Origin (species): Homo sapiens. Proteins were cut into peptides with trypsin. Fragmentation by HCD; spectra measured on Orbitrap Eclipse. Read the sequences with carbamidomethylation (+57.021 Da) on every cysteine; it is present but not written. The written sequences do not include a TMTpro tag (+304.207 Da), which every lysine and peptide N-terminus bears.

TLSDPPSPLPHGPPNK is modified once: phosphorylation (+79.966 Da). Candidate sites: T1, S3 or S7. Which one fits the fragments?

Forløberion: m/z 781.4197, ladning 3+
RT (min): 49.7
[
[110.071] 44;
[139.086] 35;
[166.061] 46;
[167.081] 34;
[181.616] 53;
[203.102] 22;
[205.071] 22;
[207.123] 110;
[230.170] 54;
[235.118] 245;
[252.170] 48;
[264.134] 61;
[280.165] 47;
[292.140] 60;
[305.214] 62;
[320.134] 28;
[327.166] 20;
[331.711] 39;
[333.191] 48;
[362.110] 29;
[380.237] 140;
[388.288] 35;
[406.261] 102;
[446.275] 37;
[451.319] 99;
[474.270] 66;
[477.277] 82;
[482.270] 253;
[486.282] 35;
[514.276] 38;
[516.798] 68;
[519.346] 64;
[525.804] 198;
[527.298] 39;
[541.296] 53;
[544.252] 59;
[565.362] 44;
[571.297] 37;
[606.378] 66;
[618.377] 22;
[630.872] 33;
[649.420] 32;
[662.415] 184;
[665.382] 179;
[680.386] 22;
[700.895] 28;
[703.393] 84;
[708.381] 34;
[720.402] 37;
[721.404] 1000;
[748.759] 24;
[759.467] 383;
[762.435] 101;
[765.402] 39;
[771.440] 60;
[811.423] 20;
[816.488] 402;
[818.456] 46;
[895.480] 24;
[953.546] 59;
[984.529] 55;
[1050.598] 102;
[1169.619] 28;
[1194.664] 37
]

Supporting ion data: b3 at 606.378, b4 at 721.404 and b5 at 818.456. Fit: S7, not S3. The evidence from b1 at 406.261, b3 at 606.378 and b4 at 721.404 fits S7 and not T1. site: S7 | peptide: TLSDPPS(ph)PLPHGPPNK.

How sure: 0.99
Peak identities: 110.071 is imm H, 207.123 is int. PH-CO, 235.118 is int. PH, 292.140 is int. PHG, 305.214 is tag ion, 331.711 is y3^2, 362.110 is int. PPS(ph), 380.237 is y4^2, 406.261 is b1, 451.319 is y1, 477.277 is y6^2, 519.346 is b2, 525.804 is y7^2, 565.362 is y2, 606.378 is b3, 630.872 is y9^2, 662.415 is y3, 665.382 is y10-H3PO4^2, 703.393 is b4-H2O, 721.404 is b4, 748.759 is prec-H3PO4^3, 759.467 is y4, 762.435 is y12-H3PO4^2, 811.423 is y12^2, 816.488 is y5, 818.456 is b5, 953.546 is y6, 984.529 is b7-H3PO4, 1050.598 is y7, 1194.664 is b9-H3PO4